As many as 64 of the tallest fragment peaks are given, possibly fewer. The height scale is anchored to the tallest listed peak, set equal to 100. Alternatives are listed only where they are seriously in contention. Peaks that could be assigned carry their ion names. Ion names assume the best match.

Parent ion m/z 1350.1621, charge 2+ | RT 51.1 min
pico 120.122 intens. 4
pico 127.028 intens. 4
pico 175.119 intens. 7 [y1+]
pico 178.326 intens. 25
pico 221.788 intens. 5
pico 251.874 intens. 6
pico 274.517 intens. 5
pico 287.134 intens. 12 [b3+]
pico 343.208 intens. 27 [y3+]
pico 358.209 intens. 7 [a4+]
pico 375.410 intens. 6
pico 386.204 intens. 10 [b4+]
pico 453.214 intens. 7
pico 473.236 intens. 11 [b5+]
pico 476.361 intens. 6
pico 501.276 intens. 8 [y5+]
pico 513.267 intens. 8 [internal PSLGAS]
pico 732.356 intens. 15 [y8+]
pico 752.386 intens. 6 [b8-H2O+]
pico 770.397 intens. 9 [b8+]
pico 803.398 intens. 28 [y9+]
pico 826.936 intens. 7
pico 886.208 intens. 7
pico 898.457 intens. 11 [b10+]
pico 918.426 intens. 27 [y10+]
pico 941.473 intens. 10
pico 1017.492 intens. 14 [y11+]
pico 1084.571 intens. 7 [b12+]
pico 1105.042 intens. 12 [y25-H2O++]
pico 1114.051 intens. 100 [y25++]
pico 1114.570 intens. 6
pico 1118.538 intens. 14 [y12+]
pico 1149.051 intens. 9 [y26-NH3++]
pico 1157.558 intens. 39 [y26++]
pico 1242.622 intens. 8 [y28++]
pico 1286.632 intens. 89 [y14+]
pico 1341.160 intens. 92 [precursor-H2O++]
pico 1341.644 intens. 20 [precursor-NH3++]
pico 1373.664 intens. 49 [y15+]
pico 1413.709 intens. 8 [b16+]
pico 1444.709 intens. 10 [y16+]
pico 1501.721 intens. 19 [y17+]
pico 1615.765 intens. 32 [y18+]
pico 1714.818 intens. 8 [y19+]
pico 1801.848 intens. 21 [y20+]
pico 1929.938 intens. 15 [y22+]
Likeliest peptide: QSAVSPSLGASVNGASPATVDAGSSSAPAR - 99%
Formula: C110H183N35O44; Measured neutral mass: 2698.310 Da

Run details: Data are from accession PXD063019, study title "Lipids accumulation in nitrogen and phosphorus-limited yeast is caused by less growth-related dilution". The study covers Yarrowia lipolytica and Rhodotorula toruloides. enzyme=trypsin. Tandem mass spectra were obtained by HCD.